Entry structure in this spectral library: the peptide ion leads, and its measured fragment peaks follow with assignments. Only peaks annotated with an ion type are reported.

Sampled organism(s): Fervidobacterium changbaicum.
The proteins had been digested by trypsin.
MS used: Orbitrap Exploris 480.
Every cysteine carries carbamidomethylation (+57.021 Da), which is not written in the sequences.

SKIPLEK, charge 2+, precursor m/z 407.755
129.102	100	y1-H2O
130.086	14	y1-NH3
147.113	20	y1
199.107	5	b2-NH3
216.134	22	b2
258.145	9	y2-H2O
270.180	3	b5++
276.155	9	y2
311.207	5	b3-H2O
329.219	8	b3
340.186	7	internal-PLE
486.292	31	y4
599.376	14	y5
Certainty: highly likely, 90%

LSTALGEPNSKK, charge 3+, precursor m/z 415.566
129.102	100	y1-H2O
130.086	19	y1-NH3
147.112	36	y1
173.128	56	a2
201.123	29	b2
287.171	19	y5++
436.742	10	y8++
472.259	12	y9++
573.334	49	y5
759.397	55	y7
872.489	22	y8
943.517	10	y9
Certainty: almost certain, 99%

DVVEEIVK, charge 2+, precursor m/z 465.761
129.102	14	y1-H2O
130.087	6	y1-NH3
147.113	9	y1
187.108	100	a2
215.103	18	b2
246.181	12	y2
358.160	22	internal-VEE
359.264	5	y3
372.178	6	internal-EEI
471.243	9	internal-VEEI
488.306	8	y4
617.353	16	y5
716.419	34	y6
Certainty: almost certain, 99%

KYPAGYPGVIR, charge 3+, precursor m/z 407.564
127.086	3	internal-PG-CO
136.075	100	imm. Y
141.102	4	internal-PA-CO
155.082	7	internal-PG
169.097	7	internal-PA
175.118	15	y1
226.118	17	internal-PAG
254.149	8	internal-PGV
271.176	69	y5++
288.203	7	y2
292.165	2	b2
332.160	1	b6-NH3++
387.271	7	y3
389.180	21	internal-YPAG
444.292	59	y4
489.278	7	a5
499.263	2	b5-H2O
500.250	6	b5-NH3
517.273	14	b5
541.344	59	y5
652.341	6	a6
663.313	3	b6-NH3
680.338	4	b6
Certainty: almost certain, 99%

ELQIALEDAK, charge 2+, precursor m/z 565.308
129.102	59	y1-H2O
130.086	16	y1-NH3
147.113	28	y1
185.129	15	internal-IA
200.140	16	y2-H2O
214.155	12	internal-LQ-CO
215.139	93	a2
218.150	42	y2
225.123	28	b2-H2O
242.150	17	internal-LQ
243.134	21	b2
333.177	30	y3
353.182	83	b3-H2O
371.194	19	b3
429.198	15	internal-ALED
435.239	18	y8-H2O++
462.217	44	y4
466.265	12	b4-H2O
537.301	8	b5-H2O
575.306	45	y5
646.340	100	y6
759.428	67	y7
870.458	29	y8-NH3
887.487	22	y8
Certainty: almost certain, 99%

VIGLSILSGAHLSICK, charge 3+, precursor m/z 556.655
129.102	29	y1-H2O
147.113	9	y1
185.165	100	a2
213.159	31	b2
240.135	10	internal-GLS-H2O
258.146	17	internal-GLS
270.181	25	b3
307.141	14	y2
371.230	12	internal-IGLS
486.751	9	y9++
507.260	17	y4
543.286	11	y10++
599.836	11	y11++
620.341	7	y5
728.405	13	y14++
757.402	12	y6
885.461	28	y8
972.491	53	y9
1085.588	34	y10
Certainty: almost certain, 99%